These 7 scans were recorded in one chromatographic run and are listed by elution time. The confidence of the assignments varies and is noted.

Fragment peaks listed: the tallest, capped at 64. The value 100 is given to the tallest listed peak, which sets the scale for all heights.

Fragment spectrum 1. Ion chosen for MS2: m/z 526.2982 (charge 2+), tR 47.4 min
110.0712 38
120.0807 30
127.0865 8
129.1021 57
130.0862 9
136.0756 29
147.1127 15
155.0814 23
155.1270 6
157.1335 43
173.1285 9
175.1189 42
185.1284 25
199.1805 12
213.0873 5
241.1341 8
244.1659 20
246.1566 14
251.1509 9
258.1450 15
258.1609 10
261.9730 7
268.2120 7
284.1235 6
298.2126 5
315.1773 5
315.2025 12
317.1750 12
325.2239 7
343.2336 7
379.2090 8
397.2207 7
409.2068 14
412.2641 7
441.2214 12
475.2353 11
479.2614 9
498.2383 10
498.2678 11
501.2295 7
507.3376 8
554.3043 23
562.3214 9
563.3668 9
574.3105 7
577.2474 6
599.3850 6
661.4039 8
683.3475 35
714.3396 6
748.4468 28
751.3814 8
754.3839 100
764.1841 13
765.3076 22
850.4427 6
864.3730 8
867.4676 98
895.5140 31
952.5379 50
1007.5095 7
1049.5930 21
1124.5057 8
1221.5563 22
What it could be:
  AIIAELHER, probability 0.99
Chemical formula: C46H78N14O14 | Bond coverage: 6 of 8
Peak assignments:
m/z 175.1189: y1
m/z 441.2214: y3
m/z 554.3043: y4
m/z 683.3475: y5
m/z 754.3839: y6
m/z 867.4676: y7
m/z 185.1284: b2
m/z 298.2126: b3
m/z 850.4427: y7-NH3
m/z 157.1335: a2
m/z 251.1509: int. LH
m/z 110.0712: immonium H

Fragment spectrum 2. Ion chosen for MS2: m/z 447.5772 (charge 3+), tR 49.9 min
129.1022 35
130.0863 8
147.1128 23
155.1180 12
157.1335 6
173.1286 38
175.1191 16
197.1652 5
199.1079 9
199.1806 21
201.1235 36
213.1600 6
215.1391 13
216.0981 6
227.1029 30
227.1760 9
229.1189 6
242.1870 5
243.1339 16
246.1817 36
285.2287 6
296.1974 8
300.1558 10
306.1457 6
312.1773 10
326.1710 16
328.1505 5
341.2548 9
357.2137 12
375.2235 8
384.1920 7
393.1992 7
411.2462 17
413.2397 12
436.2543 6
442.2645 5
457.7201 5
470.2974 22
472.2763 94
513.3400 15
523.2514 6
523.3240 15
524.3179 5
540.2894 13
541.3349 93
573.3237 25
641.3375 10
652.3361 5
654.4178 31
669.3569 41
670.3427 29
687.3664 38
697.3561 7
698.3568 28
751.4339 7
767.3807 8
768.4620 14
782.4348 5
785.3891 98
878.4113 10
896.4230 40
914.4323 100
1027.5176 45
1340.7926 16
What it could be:
  LSIIESGTEVHR, probability 0.99
Chemical formula: C57H97N17O20 | Bond coverage: 10 of 11
Peak assignments:
m/z 175.1191: y1
m/z 312.1773: y2
m/z 411.2462: y3
m/z 540.2894: y4
m/z 641.3375: y5
m/z 698.3568: y6
m/z 785.3891: y7
m/z 393.1992: y7(2+)
m/z 914.4323: y8
m/z 457.7201: y8(2+)
m/z 1027.5176: y9
m/z 201.1235: b2
m/z 767.3807: y7-H2O
m/z 384.1920: y7-H2O(2+)
m/z 896.4230: y8-H2O
m/z 296.1974: b3-H2O
m/z 173.1286: a2

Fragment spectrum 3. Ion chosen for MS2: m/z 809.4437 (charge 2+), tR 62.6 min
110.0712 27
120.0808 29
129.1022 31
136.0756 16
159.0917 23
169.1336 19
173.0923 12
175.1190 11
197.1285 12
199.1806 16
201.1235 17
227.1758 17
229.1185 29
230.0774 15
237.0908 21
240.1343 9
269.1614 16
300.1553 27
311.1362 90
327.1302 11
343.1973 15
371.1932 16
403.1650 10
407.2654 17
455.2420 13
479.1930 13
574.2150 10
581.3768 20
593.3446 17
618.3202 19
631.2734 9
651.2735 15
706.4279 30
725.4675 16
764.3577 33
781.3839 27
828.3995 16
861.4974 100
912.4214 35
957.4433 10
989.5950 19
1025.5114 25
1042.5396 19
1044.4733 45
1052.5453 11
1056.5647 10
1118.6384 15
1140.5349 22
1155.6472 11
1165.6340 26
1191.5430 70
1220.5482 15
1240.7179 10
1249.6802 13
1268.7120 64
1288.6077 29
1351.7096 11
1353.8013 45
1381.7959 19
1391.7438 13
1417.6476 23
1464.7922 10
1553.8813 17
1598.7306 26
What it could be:
  LLLQTRPAFGGNIM[+15.9949]A, probability 0.45
Peak assignments:
m/z 237.0908: y2
m/z 227.1758: b2
m/z 725.4675: b6
m/z 1268.7120: b12
m/z 1381.7959: b13
m/z 173.0923: y2-CH4SO
m/z 199.1806: a2
m/z 1240.7179: a12
m/z 1353.8013: a13
m/z 120.0808: immonium F

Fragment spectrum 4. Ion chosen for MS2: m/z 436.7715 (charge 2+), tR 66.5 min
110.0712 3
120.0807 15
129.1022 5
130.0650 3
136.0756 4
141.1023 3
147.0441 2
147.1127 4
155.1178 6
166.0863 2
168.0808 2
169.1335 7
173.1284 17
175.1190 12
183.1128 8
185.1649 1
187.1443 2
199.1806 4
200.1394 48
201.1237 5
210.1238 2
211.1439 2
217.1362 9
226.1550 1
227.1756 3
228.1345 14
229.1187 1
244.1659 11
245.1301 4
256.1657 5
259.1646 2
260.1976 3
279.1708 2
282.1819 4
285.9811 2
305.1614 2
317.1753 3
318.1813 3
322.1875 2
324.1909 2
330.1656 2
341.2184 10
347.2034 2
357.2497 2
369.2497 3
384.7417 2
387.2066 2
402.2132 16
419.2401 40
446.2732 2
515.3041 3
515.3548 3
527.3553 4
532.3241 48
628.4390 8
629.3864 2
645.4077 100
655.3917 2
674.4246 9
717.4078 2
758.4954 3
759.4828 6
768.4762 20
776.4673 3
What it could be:
  NLLLPFR, probability 0.99
Chemical formula: C42H69N11O9 | Bond coverage: 6 of 6
Peak assignments:
m/z 175.1190: y1
m/z 322.1875: y2
m/z 419.2401: y3
m/z 532.3241: y4
m/z 645.4077: y5
m/z 758.4954: y6
m/z 228.1345: b2
m/z 341.2184: b3
m/z 305.1614: y2-NH3
m/z 402.2132: y3-NH3
m/z 210.1238: b2-H2O
m/z 324.1909: b3-NH3
m/z 200.1394: a2
m/z 199.1806: int. LL-CO
m/z 211.1439: int. LP
m/z 227.1756: int. LL
m/z 245.1301: int. PF
m/z 120.0807: immonium F

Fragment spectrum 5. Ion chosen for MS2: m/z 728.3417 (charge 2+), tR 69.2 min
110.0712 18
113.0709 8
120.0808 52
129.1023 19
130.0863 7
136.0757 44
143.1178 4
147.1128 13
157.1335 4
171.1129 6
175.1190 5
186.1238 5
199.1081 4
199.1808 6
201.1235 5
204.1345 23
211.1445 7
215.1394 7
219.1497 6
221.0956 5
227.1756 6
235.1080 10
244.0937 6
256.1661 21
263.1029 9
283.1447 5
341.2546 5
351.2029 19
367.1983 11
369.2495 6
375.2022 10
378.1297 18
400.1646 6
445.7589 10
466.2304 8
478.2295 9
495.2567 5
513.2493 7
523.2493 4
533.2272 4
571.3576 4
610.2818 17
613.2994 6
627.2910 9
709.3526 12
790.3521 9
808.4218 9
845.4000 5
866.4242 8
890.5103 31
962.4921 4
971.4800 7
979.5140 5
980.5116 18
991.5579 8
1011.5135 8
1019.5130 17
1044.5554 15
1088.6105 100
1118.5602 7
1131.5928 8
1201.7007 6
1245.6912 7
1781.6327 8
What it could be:
  VFQAPGMNINYMA, probability 0.55
Peak assignments:
m/z 221.0956: y2
m/z 375.2022: b3
m/z 845.4000: b8
m/z 219.1497: a2
m/z 120.0808: immonium F
m/z 136.0757: immonium Y

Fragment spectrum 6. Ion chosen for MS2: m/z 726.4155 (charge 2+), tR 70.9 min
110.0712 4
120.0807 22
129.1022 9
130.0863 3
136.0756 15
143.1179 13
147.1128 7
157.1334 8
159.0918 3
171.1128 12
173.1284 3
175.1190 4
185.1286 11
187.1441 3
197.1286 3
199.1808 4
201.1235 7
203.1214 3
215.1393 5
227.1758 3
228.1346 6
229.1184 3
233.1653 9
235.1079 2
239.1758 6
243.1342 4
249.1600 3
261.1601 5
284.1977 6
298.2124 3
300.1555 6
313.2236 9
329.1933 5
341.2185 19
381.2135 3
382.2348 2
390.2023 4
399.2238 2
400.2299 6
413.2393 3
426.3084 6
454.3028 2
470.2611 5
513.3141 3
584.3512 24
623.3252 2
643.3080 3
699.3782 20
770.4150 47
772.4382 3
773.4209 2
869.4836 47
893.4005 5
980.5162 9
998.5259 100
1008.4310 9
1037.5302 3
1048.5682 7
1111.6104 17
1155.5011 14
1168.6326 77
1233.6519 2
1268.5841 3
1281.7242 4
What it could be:
  GLIGIEVADAIAGPR, probability 0.99
Chemical formula: C64H110N18O20 | Bond coverage: 12 of 14
Peak assignments:
m/z 175.1190: y1
m/z 329.1933: y3
m/z 400.2299: y4
m/z 513.3141: y5
m/z 584.3512: y6
m/z 699.3782: y7
m/z 770.4150: y8
m/z 869.4836: y9
m/z 998.5259: y10
m/z 1111.6104: y11
m/z 1168.6326: y12
m/z 1281.7242: y13
m/z 171.1128: b2
m/z 284.1977: b3
m/z 341.2185: b4
m/z 454.3028: b5
m/z 980.5162: y10-H2O
m/z 143.1179: a2
m/z 313.2236: a4
m/z 426.3084: a5
m/z 157.1334: int. AI-CO
m/z 185.1286: int. AI
m/z 199.1808: int. LI-CO
m/z 201.1235: int. EV-CO
m/z 215.1393: int. IE-CO
m/z 227.1758: int. LI
m/z 229.1184: int. EV
m/z 243.1342: int. IE
m/z 300.1555: int. GIE
m/z 399.2238: int. GIEV
m/z 413.2393: int. IGIE

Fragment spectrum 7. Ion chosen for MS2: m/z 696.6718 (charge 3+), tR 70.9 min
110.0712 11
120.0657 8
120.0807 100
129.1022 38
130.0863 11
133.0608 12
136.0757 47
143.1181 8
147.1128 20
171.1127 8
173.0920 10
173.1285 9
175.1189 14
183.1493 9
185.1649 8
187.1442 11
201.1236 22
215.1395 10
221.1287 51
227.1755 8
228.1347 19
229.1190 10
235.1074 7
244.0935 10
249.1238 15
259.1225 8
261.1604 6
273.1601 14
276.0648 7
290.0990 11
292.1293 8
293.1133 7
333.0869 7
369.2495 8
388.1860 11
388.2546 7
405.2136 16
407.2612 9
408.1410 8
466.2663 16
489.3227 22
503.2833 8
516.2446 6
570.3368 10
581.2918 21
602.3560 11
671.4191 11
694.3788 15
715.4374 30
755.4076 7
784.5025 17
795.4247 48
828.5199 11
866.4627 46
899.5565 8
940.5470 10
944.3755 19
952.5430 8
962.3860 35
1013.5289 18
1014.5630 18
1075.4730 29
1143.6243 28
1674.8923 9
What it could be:
  N[+0.9840]C[+57.0215]GLGKDDTLFATIDGYVK, probability 0.99
Chemical formula: C91H142N22O32S | Bond coverage: 10 of 18
Peak assignments:
m/z 147.1128: y1
m/z 466.2663: y4
m/z 581.2918: y5
m/z 694.3788: y6
m/z 795.4247: y7
m/z 866.4627: y8
m/z 1013.5289: y9
m/z 276.0648: b2
m/z 333.0869: b3
m/z 962.3860: b9
m/z 1075.4730: b10
m/z 129.1022: y1-H2O
m/z 130.0863: y1-NH3
m/z 944.3755: b9-H2O
m/z 143.1181: int. GL-CO
m/z 171.1127: int. GL
m/z 173.0920: int. AT
m/z 187.1442: int. TL-CO
m/z 201.1236: int. ID-CO
m/z 215.1395: int. TL
m/z 228.1347: int. GLG
m/z 229.1190: int. ID
m/z 261.1604: int. LF
m/z 120.0807: immonium F
m/z 136.0757: immonium Y

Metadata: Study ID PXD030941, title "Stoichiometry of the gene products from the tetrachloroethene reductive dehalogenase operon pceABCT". Enzymatic digestion was performed using trypsin. For these measurements the instrument was Orbitrap Exploris 480.